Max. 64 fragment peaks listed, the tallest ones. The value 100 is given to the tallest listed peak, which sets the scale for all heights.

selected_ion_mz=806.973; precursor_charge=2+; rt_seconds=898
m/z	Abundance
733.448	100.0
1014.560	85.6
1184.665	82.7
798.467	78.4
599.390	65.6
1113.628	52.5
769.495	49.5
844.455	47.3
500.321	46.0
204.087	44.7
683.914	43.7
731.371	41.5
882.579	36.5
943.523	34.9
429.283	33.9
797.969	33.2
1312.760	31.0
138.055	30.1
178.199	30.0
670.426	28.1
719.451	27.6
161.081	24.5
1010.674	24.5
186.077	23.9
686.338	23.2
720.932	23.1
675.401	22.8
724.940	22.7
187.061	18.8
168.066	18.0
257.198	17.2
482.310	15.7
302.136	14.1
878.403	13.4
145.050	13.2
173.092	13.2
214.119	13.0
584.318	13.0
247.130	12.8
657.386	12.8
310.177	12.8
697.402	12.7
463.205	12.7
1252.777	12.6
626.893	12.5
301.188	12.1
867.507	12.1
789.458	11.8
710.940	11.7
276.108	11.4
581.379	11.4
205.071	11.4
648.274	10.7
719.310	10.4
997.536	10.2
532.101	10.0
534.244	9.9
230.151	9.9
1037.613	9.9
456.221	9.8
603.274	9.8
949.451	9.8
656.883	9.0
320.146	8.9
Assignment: ATKKAVAVLKGNANVE
Match confidence: firm, 99%
Molecular formula: C70H125N21O22 | Share of listed intensity explained: 72% | Backbone bonds with an ion: 12 of 15 | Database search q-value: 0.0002 | Organism: Physcomitrium patens | Neutral mass: 1611.931 Da
Marked peaks:
173.092: b2
214.119: internal-NV
230.151: internal-TK
247.130: y2
257.198: internal-KK
301.188: b3
429.283: b4
482.310: b5-H2O
500.321: b5
581.379: b6-H2O
584.318: y12-NH3++
599.390: b6
603.274: y6
626.893: b13++
656.883: y13++
657.386: y13++ M+1
670.426: b7
675.401: b14-NH3++
683.914: b14++
720.932: y14++
724.940: b15-NH3++
731.371: y7
733.448: b15++
769.495: b8
797.969: p-H2O++
798.467: p-NH3++
844.455: y8
882.579: b9
943.523: y9
997.536: y10-NH3
1010.674: b10
1014.560: y10
1113.628: y11
1184.665: y12
1252.777: b13
1312.760: y13

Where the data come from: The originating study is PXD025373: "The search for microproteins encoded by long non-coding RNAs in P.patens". Species sampled: Physcomitrium patens. Experimental condition: material: gametophore; extract: endogenous peptides. No protease was added before measurement. Spectra were acquired by HCD fragmentation; the instrument was Q Exactive HF.